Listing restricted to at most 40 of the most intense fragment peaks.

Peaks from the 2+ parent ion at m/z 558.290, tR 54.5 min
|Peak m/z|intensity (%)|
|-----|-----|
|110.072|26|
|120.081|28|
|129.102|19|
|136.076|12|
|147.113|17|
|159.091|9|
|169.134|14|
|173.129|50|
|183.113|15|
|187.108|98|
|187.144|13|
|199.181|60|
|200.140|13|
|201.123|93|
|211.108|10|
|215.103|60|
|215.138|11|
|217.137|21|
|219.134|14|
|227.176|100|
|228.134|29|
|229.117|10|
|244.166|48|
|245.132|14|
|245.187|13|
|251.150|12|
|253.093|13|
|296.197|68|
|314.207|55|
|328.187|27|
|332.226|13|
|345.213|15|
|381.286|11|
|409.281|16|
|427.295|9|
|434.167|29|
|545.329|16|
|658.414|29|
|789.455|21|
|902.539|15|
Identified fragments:
ion	m/z
y3	434.167
b2	228.134
imm. H	110.072
a2	200.140
imm. Y	136.076
b2-NH3	211.108
First choice: INLDILHDY 30%
Neutral mass: 1114.565 Da

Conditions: The sample analysed here came from Saccharomyces cerevisiae. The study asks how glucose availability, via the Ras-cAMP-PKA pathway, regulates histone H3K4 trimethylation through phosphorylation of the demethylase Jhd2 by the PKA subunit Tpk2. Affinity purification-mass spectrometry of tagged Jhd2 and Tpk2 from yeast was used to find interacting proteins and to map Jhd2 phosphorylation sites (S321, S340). Sample conditions: material: affinity-purified protein complexes from cell lysate; medium: YPD rich medium; time: grown to OD600 1.0; extract: anti-FLAG or IgG bead affinity purification, on-bead trypsin digest. Protein cleavage by trypsin. Instrument: Q Exactive HF, HCD.